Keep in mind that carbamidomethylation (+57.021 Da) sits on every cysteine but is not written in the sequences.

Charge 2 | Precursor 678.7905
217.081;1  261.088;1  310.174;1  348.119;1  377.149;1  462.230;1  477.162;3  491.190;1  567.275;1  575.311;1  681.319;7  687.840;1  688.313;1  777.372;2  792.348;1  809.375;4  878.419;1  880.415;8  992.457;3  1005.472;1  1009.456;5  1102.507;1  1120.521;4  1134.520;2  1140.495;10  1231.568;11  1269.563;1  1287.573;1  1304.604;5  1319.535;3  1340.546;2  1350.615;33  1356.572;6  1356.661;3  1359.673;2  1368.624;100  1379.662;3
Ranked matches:
1. SEMEAQNQEYK (very high)
Mods: none
Formula: C55H85N15O23S
Mass error: +0.1 ppm
Intensity explained: 21%
Cleavages seen: 7 of 10
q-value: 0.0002
Precursor neutral mass: 1355.566 Da
Order not shown by the fragments: S1-E2, Q8-E9, Y10-K11
Matched peaks:
1140.50 y(9)
880.42 y(7)
681.32 y(5)
1356.57 precursor
1009.46 y(8)
809.38 y(6)
477.16 b(4)
567.28 y(4)
348.12 b(3)
310.17 y(2)
792.35 y(6)-NH3
217.08 b(2)

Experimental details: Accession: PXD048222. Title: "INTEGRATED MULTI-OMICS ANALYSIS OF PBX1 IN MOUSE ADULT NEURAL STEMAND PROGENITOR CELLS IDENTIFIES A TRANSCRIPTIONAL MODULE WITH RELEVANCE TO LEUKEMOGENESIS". Derived from Mus musculus. Protease: trypsin. Instrument | timsTOF Pro 2. The peak lists were processed by MaxQuant, which moves fragments of known charge to their 1+ m/z.